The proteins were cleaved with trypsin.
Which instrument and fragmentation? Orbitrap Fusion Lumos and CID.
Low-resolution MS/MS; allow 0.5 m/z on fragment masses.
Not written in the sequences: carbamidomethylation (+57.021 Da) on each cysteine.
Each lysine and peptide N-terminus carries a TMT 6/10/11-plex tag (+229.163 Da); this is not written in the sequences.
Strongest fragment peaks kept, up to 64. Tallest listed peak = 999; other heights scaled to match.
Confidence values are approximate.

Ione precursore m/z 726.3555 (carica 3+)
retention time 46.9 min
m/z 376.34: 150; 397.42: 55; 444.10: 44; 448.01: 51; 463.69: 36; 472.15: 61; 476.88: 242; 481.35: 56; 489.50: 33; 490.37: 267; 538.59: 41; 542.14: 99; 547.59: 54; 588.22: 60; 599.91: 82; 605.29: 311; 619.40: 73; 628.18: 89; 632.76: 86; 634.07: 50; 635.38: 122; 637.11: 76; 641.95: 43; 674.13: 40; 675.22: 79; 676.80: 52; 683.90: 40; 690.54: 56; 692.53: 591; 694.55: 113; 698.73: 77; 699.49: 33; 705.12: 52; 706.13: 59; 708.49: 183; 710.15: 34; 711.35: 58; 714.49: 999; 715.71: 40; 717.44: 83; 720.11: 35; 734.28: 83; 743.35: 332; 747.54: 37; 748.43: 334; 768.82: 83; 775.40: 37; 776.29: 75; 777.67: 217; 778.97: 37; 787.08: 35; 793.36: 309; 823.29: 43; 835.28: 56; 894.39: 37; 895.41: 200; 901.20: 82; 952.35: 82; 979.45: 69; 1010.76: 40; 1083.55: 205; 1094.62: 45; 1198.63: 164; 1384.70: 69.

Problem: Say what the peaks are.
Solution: 376.34 [y1] | 397.42 [y5^2] | 476.88 [b6^2] | 490.37 [y2 or y7^2] | 542.14 [b7^2] | 599.91 [b8^2] | 605.29 [y3] | 628.18 [b9^2] | 632.76 [y10-H2O^2] | 635.38 [b3] | 641.95 [y10^2] | 692.53 [y4] | 734.28 [b11-H2O^2] | 743.35 [b11^2] | 748.43 [b4] | 775.40 [y5-H2O] | 787.08 [b12^2] | 793.36 [y5] | 895.41 [b5] | 901.20 [y14-H2O^2 or b14^2] | 952.35 [b6] | 979.45 [y7] | 1083.55 [b7] | 1094.62 [y8] | 1198.63 [b8] | 1384.70 [b10]

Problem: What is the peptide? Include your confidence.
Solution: EYLIM[Oxidation]GMDGETSDNK
Estimated probability: 99%

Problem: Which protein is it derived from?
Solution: Complement C4-A (C4a, A0AAQ4VMX2), residues 1672 to 1686 (not unique: other genes encoding it, 4).